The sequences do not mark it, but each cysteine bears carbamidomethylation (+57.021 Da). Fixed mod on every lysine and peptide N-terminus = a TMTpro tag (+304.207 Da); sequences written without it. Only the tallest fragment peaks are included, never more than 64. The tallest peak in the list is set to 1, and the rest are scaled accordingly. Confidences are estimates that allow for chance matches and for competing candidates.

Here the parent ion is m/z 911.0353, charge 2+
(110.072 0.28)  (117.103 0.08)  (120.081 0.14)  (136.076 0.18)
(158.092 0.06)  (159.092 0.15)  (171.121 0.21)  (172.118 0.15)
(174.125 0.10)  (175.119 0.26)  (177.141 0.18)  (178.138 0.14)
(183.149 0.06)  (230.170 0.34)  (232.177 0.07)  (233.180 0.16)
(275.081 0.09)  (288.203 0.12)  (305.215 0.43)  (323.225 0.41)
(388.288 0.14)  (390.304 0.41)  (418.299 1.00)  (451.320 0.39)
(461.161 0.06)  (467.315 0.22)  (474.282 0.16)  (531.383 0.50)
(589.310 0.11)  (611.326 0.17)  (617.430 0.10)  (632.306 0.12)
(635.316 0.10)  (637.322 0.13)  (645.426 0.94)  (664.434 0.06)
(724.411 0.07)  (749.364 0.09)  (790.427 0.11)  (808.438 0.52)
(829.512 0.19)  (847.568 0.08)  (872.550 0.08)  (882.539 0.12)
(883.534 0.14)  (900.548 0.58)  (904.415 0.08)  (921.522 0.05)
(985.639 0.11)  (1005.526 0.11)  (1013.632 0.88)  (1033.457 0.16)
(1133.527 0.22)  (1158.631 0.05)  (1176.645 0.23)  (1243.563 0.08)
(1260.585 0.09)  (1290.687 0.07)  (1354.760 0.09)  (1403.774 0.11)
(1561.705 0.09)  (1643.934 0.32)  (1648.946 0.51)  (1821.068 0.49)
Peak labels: 451.320 y1 | 808.438 y4 | 921.522 y5 | 1176.645 y8 | 1290.687 y9 | 1403.774 y10 | 418.299 b1 | 531.383 b2 | 645.426 b3 | 829.512 b5 | 900.548 b6 | 1013.632 b7 | 790.427 y4-H2O | 1158.631 y8-H2O | 882.539 b6-H2O | 390.304 a1 | 617.430 a3 | 872.550 a6 | 985.639 a7 | 1821.068 precursor | 305.215 whole tag
Call: ILNPSAIP(ox)EDK
Estimated probability: 70%
Competing matches: something else, 30%
Observed mass: 1820.056 Da

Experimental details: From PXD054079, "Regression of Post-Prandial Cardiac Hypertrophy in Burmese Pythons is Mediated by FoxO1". The sample was taken from Python bivittatus. Conditions of this sample: material: heart ventricle tissue; mixed: pooled feeding timepoints (TMT multiplex). Enzyme used for proteolysis: trypsin. Source instrument: Q Exactive HF-X. Where isotope peaks gave a fragment's charge, it was converted to its singly charged m/z.